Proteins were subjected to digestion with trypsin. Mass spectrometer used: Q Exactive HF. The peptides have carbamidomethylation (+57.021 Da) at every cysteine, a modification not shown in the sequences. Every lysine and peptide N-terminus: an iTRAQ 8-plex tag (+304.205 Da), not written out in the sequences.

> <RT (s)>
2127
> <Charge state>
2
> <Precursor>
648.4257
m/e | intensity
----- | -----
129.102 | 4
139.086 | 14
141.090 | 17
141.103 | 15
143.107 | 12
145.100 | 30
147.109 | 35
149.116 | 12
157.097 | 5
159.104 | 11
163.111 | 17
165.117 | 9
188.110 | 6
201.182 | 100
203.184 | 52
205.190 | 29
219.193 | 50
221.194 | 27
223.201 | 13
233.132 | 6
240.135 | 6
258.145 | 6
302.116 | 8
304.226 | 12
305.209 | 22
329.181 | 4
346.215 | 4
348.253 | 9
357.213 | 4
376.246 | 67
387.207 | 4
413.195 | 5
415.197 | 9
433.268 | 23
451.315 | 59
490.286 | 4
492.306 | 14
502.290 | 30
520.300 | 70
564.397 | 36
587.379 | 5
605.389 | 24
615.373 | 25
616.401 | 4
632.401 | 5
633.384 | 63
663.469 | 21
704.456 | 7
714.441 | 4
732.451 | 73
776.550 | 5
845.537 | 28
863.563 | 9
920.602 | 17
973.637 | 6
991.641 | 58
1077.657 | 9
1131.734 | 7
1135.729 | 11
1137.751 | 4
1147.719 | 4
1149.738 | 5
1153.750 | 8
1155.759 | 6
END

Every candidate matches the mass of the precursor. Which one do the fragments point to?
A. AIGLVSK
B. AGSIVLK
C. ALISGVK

Choice B, AGSIVLK. Ion types: b and y; matched: 4 for A, 11 for B and 4 for C.

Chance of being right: 0.99
Marked peaks:
  451.315 y1
  564.397 y2
  663.469 y3
  776.550 y4
  920.602 y6
  376.246 b1
  433.268 b2
  520.300 b3
  633.384 b4
  732.451 b5
  845.537 b6
  502.290 b3-H2O
  615.373 b4-H2O
  714.441 b5-H2O
  348.253 a1
  492.306 a3
  605.389 a4
  704.456 a5
  240.135 internal GSI-H2O
  258.145 internal GSI
  357.213 internal GSIV
  305.209 cleaved tag